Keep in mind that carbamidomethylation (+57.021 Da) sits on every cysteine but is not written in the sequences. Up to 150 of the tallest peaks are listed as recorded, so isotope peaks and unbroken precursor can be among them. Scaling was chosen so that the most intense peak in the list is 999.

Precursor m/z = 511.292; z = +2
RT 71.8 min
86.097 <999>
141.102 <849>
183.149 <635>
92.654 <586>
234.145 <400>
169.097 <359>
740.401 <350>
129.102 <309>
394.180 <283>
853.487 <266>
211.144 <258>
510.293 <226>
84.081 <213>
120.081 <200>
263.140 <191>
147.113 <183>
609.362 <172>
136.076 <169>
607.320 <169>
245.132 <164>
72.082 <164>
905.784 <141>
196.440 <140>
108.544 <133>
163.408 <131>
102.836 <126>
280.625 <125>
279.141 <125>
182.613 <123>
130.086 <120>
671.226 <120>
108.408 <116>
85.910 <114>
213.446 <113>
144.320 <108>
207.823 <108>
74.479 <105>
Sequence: APLMVYISK
Confidence: almost certain, 99%
Runners-up: -
Modified residues: none | Molecular formula: C48H80N10O12S | Theoretical neutral mass: 1020.5678 Da | Bonds covered: 5 of 8 | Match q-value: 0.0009 | Observed mass: 1020.569 Da | Order not fixed by the main ion series: A1-P2, V5-I7
Labelled peaks: Imm-V = 72.082, Imm-K-17 = 84.081, Imm-L/I = 86.097, y1-18 = 129.102, y1-17 = 130.086, Imm-Y = 136.076, a2 = 141.102, y1 = 147.113, b2 = 169.097, internal PL-28 = 183.149, internal PL = 211.144, y2 = 234.145, internal LM = 245.132, internal VY = 263.140, internal MVY = 394.180, y5 = 609.362, y6 = 740.401, y7 = 853.487

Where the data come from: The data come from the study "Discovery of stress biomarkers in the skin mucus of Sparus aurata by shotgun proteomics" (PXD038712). The biological source of the sample is Sparus aurata. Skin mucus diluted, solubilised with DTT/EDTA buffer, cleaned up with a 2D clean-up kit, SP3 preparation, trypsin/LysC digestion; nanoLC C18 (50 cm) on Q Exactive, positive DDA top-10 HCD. Recorded for this sample: material: skin mucus; treatment: hypoxia. The digestion used trypsin. Instrument | Q Exactive.